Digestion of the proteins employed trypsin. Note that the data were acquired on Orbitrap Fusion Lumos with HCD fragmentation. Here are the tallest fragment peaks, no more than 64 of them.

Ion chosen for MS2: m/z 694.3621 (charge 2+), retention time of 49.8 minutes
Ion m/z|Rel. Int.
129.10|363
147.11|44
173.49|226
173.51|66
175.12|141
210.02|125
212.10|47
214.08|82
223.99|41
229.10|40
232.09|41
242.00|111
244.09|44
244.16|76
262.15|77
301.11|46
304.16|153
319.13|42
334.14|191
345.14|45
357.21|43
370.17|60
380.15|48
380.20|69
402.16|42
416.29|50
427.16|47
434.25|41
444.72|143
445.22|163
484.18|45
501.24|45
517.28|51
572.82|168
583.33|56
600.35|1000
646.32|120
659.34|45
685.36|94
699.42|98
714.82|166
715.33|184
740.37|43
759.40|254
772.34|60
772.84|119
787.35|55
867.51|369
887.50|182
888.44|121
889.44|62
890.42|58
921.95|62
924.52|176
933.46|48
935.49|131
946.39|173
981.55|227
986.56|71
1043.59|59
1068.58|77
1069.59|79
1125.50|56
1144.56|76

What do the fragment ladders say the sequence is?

The precursor ion at m/z 694.3621 carries charge 2+, so its neutral mass is 1386.710 Da.

We read the y series from the C-terminus, starting from water plus a proton (19.018):
y1 175.12: +156.10 = R
y2 304.16: +129.04 = E
y4 517.28: +213.12 = a gap that fits G + R, or N + V (order open)
y5 646.32: +129.04 = E
y6 759.40: +113.08 = L/I
y7 887.50: +128.10 = K
y8 986.56: +99.06 = V
y9 1043.59: +57.03 = G
Delta (MH+ - last y): 344.13 = unidentified residues

The b-ion series, read from the N-terminus, with a start of 1.007 (one proton):
b? 244.09: +243.08 = a gap that fits D + Q, or E + N, or G + W (order open)
b? 345.14: +101.05 = T
b? 402.16: +57.02 = G
b? 501.24: +99.08 = V

These singly charged ions give only part of the sequence: <243.08>TGVKLE<213.12>ER. L stands for leucine or isoleucine, which have the same mass.

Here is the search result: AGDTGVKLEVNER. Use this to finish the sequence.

Gap 243.08 -> AGD (243.086)
Gap 213.12 -> VN (213.111)
The peptide's calculated mass is 1386.710 Da.

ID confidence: high
What each peak is:
175.12: y1
244.09: b3
304.16: y2
345.14: b4
380.20: y6++
402.16: b5
501.24: b6
517.28: y4
572.82: y10++
646.32: y5
685.36: prec-H2O++
759.40: y6
887.50: y7
986.56: y8
1043.59: y9